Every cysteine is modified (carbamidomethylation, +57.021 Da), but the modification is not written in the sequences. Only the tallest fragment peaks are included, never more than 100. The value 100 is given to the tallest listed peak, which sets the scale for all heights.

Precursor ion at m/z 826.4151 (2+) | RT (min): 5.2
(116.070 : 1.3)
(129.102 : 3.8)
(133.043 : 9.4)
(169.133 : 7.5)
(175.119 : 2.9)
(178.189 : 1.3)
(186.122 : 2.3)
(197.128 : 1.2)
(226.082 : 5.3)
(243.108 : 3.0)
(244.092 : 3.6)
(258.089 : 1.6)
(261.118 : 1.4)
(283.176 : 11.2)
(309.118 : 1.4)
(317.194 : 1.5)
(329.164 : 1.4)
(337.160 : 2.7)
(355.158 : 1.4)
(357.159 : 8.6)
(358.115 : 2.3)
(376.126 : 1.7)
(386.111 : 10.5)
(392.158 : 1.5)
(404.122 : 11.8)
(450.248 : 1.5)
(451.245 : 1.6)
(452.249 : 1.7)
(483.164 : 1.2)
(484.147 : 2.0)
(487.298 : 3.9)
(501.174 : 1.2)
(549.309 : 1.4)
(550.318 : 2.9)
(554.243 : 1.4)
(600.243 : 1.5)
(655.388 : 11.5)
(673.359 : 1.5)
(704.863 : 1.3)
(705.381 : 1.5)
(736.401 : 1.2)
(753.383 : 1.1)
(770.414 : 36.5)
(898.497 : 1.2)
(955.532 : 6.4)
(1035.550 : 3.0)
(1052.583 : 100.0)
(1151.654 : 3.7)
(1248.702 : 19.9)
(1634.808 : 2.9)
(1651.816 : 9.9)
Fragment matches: 175.12 [y1 +R] | 317.19 [y3 +AA] | 487.30 [y5 +AV] | 673.36 [y7 +GE] | 770.41 [y8 +P] | 898.50 [y9 +K] | 955.53 [y10 +G] | 1052.58 [y11 +P] | 1151.65 [y12 +V] | 1248.70 [y13 +P] | 704.86 [y14²⁺ +C] | 244.09 [b2 +EN] | 404.12 [b3 +C] | 501.17 [b4 +P] | 600.24 [b5 +V] | 753.38 [y8-NH3] | 1035.55 [y11-NH3] | 226.08 [b2-H2O] | 386.11 [b3-H2O] | 483.16 [b4-H2O] | 484.15 [b4-NH3] | 376.13 [a3] | 1651.82 [p] | 169.13 [int. PV-CO] | 186.12 [int. GK] | 197.13 [int. PV] | 258.09 [int. CP] | 283.18 [int. PGK] | 355.16 [int. PGEA] | 357.16 [int. CPV] | 133.04 [Imm-C(cam)]
Peptide: ENCPVPGKPGEAVAAR, 99%
Precursor error: +0.5 ppm | Share of listed intensity explained: 85% | Cleavages seen: 11 of 15 | Observed mass: 1650.816 Da | Residues whose order the peaks leave open: E1-N2, G10-E11, A12-V13

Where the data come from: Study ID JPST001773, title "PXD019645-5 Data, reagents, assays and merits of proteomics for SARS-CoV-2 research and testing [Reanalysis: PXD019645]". Proteins were subjected to digestion with trypsin. Spectra were acquired on Orbitrap Fusion Lumos.